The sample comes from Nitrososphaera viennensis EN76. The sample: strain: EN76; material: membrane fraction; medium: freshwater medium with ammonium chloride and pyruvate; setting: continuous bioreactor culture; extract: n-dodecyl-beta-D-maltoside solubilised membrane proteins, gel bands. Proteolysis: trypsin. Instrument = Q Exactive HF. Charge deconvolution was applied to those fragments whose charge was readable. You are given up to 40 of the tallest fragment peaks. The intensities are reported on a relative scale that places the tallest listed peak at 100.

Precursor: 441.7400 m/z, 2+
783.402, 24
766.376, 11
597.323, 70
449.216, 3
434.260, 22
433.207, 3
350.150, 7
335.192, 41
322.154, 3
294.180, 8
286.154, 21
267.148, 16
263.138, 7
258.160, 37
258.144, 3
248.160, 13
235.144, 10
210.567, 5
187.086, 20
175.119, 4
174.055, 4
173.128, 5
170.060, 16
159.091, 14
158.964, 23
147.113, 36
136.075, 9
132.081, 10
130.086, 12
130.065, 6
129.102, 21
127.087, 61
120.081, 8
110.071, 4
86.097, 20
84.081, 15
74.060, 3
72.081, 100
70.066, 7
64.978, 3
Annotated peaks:
147.113,y_1
248.160,y_2
335.192,y_3
434.260,y_4
597.323,y_5
783.402,y_6
286.154,b_2
449.216,b_3
129.102,y_1-18
130.086,y_1-17
766.376,y_6-17
258.160,a_2
235.144,internal-YV-28
263.138,internal-YV
322.154,internal-WY-28
350.150,internal-WY
72.081,immonium V
74.060,immonium T
84.081,immonium K-17
136.075,immonium Y
159.091,immonium W
Match: VWYVSTK
Chance of being right: 99%
Not ruled out: none
Modifications: none
Monoisotopic mass: 881.4647 Da
Precursor mass error: +0.8 ppm
Intensity explained: 68%
Cleavages seen: 6 of 6
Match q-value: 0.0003
Measured neutral mass: 881.465 Da
Order taken from the database: none